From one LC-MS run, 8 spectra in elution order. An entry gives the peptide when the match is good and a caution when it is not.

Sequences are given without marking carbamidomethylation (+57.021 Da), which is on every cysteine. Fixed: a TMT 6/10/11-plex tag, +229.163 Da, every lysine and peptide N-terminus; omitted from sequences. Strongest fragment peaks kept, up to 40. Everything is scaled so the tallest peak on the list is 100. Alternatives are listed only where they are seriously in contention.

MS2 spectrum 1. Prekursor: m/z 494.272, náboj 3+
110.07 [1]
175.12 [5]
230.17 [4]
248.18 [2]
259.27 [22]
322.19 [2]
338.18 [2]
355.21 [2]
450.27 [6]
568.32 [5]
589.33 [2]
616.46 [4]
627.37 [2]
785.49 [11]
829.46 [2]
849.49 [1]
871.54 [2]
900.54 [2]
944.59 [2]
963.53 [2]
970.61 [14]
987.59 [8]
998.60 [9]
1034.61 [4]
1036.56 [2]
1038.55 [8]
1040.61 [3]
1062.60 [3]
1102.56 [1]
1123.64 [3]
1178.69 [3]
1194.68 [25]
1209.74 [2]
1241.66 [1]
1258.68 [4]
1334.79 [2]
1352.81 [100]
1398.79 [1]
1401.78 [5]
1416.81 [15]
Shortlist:
- M[+15.9949]KDNVPM[+15.9949]R (confidence 60%)
Peak identities: y1 = 175.12; intact tag = 230.17; y3-CH4SO = 355.21; y5-CH4SO = 568.32; b3-CH4SO = 785.49; b3 = 849.49; b4 = 963.53; b5-CH4SO = 998.60; a5 = 1034.61; y7-CH4SO = 1040.61; b5 = 1062.60

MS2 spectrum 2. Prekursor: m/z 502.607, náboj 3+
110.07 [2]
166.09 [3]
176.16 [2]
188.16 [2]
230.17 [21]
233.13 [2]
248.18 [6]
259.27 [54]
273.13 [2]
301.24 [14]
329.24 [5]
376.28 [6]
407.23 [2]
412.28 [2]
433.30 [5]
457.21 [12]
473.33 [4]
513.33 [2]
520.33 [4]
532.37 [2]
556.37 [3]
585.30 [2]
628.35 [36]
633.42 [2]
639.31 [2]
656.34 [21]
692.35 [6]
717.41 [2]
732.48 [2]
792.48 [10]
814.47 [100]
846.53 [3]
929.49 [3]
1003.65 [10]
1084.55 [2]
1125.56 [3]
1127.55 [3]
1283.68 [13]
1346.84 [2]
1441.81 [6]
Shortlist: no confident match

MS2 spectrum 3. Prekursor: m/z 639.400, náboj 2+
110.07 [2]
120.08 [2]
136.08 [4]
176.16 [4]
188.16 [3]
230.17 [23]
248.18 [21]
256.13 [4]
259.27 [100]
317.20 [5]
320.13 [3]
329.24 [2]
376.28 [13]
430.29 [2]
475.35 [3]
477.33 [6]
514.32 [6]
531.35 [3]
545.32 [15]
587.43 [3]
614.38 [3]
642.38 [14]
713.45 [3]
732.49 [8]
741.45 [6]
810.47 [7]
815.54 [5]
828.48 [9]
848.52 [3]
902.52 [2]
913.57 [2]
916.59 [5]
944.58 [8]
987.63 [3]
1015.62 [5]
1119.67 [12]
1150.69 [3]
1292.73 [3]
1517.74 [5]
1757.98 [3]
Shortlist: unknown

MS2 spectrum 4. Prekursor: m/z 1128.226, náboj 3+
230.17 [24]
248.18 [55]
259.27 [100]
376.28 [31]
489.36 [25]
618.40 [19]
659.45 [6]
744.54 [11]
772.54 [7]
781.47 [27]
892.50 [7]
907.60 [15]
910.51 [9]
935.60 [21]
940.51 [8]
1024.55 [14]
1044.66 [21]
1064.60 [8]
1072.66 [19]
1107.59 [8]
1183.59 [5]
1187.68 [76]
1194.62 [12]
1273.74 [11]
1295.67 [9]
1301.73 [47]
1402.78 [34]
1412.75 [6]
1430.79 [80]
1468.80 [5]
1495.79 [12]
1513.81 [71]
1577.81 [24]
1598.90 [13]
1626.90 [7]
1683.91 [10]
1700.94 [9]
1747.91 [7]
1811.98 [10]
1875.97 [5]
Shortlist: no reliable match

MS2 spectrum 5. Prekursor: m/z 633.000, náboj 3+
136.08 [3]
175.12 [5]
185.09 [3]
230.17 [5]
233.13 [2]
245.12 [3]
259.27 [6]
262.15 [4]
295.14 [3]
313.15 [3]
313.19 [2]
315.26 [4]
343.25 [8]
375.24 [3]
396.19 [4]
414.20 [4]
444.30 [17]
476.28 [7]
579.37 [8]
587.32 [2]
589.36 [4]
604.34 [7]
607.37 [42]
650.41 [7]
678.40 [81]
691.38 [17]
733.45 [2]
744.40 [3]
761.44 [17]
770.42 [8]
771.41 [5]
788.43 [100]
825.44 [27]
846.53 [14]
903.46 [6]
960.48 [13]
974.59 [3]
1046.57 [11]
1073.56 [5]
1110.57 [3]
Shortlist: unidentified

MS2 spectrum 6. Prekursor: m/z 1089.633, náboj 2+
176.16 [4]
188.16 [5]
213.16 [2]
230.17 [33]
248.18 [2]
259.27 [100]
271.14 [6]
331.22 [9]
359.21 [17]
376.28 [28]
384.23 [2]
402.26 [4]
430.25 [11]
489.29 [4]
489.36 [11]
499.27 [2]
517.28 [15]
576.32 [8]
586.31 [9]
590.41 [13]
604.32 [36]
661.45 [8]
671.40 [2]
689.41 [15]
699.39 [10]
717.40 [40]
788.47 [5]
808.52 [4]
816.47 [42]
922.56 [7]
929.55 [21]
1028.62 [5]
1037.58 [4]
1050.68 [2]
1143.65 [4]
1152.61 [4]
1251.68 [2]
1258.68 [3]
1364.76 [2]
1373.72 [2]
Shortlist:
- TADAVRRFQLMNGLK (confidence 75%)
Peak identities: intact tag = 230.17; b1 = 331.22; y1 = 376.28; b2 = 402.26; a3 = 489.29; y2 = 489.36; b3-H2O = 499.27; b3 = 517.28

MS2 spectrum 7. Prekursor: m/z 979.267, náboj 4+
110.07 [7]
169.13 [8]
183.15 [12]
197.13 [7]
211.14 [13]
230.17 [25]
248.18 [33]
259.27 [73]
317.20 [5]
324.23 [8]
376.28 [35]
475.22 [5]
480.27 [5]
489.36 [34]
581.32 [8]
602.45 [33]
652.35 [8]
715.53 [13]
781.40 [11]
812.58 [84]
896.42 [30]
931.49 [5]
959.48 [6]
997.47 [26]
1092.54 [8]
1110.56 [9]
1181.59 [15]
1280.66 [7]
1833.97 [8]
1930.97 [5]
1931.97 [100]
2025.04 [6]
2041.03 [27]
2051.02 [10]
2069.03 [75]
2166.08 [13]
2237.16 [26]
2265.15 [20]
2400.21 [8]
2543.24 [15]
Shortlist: not identified

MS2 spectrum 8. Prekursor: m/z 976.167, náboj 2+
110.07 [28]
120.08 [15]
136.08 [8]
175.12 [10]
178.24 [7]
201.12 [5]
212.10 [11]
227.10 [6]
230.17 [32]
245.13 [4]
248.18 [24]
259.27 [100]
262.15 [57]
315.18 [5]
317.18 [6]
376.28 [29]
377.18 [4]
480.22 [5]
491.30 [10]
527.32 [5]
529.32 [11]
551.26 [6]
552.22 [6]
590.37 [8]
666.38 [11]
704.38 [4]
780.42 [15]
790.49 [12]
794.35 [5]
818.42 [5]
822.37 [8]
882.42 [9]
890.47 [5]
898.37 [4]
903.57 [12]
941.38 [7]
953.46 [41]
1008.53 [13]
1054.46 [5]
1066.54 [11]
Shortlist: no peptide assigned

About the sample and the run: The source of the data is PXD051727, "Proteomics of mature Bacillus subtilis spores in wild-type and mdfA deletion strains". Species: Bacillus subtilis PY79. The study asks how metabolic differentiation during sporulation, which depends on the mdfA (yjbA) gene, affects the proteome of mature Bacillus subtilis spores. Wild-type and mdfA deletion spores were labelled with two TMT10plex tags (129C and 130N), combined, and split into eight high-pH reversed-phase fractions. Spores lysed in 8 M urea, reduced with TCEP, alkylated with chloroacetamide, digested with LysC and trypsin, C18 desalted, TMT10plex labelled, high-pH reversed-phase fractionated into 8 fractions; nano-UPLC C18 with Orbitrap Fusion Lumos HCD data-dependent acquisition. Recorded for this sample: strain: PY79; material: mature spores; extract: high pH reversed-phase peptide fraction; fraction: 4. The proteins underwent trypsin digestion.